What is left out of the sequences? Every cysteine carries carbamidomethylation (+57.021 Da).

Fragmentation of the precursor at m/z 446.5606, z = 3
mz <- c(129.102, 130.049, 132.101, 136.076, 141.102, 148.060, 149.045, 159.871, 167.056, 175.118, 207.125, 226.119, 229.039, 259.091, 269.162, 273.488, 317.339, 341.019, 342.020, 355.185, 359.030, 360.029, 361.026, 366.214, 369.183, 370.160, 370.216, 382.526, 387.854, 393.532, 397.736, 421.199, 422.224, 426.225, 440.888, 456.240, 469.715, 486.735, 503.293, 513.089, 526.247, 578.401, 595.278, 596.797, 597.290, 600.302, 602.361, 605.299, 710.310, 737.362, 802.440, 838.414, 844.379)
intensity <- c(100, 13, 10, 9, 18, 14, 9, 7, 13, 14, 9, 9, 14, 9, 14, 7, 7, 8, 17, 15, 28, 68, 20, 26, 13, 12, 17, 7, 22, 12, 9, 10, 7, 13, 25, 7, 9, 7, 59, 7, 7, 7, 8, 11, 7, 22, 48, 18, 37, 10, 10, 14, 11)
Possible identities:
1. KEEIKDDNPHL [secure]
Mods: none
Molecular formula: C57H92N16O21
Calculated monoisotopic mass: 1336.6623 Da
Cleavages seen: 7 of 10
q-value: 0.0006
From protein: GrpE protein homolog 1, mitochondrial (GRPEL1, Q9HAV7)
Taxon: Homo sapiens
Labelled peaks:
710.310 → y6
366.214 → y3
440.888 → prec-NH3³⁺
605.299 → y10²⁺
269.162 → y2
838.414 → y7
369.183 → b3-H2O
370.160 → b3-NH3
132.101 → y1
421.199 → b7-NH3²⁺
595.278 → y5
486.735 → b8²⁺
526.247 → b9-H2O²⁺

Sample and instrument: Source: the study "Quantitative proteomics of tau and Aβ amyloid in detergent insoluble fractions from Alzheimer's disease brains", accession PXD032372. Sample from Homo sapiens. Experimental condition: material: frontal cortex; clinical group: Alzheimer's disease. Enzymatic digestion was performed using Lys-N. The mass spectrometer used was Orbitrap Eclipse, with HCD as the fragmentation method.